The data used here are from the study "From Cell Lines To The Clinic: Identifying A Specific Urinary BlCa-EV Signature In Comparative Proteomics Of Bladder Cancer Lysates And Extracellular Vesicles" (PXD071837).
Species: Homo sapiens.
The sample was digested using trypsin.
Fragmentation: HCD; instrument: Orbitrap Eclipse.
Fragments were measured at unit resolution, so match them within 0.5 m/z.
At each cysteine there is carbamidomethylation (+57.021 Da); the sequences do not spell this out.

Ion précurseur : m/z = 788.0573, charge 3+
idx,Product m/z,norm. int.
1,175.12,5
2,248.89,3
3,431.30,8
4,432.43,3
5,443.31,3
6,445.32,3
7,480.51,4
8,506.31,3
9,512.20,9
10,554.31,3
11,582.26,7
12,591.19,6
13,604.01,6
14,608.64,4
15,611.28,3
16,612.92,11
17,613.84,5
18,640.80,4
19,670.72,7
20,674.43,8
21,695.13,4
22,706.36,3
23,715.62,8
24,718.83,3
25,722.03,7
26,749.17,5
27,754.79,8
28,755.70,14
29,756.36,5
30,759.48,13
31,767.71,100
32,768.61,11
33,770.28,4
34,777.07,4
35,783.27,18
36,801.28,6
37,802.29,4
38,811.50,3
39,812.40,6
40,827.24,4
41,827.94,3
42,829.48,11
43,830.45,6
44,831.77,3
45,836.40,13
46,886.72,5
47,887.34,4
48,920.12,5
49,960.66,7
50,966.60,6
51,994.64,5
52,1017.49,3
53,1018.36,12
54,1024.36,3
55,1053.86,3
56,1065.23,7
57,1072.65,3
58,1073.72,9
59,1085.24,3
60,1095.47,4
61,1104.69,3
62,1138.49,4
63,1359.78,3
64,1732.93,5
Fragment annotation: y1 175.12, y4 431.30, y11²⁺ 612.92, y13²⁺ 718.83, y14²⁺ 767.71, y15²⁺ 836.40, y16²⁺ 886.72, y18²⁺ 1017.49, b5 591.19, b7 829.48, b10 1138.49, b17²⁺ 966.60, b6-H2O 674.43, b7-H2O 811.50, b7-NH3 812.40, b9²⁺ or y14³⁺ 512.20, b7 M+1 830.45
Assignment: VTQDFTHPPDQSPLRPDAANR
Certainty: 90%
Next best: n/a
Elemental formula: C101H156N32O34
Theoretical neutral mass: 2361.1462 Da
Precursor error: +1.6 ppm
Matched intensity: 44%
Cleavages seen: 8 of 20
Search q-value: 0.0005
Organism: Homo sapiens